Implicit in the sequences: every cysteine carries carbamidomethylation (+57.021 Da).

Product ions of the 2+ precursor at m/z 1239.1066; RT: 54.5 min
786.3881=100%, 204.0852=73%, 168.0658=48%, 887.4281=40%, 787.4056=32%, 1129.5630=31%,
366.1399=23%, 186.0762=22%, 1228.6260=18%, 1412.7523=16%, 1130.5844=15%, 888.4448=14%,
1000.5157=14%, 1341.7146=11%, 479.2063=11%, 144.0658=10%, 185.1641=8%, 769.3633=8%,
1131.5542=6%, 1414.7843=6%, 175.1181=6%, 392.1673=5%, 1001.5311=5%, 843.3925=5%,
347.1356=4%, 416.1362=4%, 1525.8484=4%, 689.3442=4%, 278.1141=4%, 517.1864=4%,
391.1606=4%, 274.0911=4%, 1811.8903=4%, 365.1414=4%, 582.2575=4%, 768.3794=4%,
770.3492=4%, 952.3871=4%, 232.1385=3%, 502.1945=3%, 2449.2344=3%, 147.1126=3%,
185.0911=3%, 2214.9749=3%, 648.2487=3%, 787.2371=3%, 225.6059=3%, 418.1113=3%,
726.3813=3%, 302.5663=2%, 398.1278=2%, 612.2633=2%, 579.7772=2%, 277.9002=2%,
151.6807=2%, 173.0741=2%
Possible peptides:
  YNSATEGNDIALVEITPPISCGR, probability 0.99
Molecular formula: C105H169N29O38S
Mass error: +3.3 ppm
Share of listed intensity explained: 47%
Cleavages seen: 16 of 22
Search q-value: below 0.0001
From protein: Acrosin (ACR, P10323)
Location: 134-156
Species: Homo sapiens
Order not shown by the fragments: Y1-N2, A4-E6, G7-D9, P18-I19
Identified fragments:
175.12 y1
232.14 y2
392.17 y3
479.21 y4
689.34 y6
786.39 y7
887.43 y8
1000.52 y9
1129.56 y10
1228.63 y11
1341.71 y12
1412.75 y13
1525.85 y14
1811.89 y17
278.11 b2
365.14 b3
768.38 y7-H2O
769.36 y7-NH3
347.14 b3-H2O
648.25 b6-H2O
416.14 internal EGND

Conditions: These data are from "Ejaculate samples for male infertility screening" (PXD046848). The sample comes from Homo sapiens. Conditions of this sample: material: whole ejaculate; clinical group: healthy normozoospermic fertile. Peptides were produced with trypsin as the protease. Instrument used: Q Exactive HF.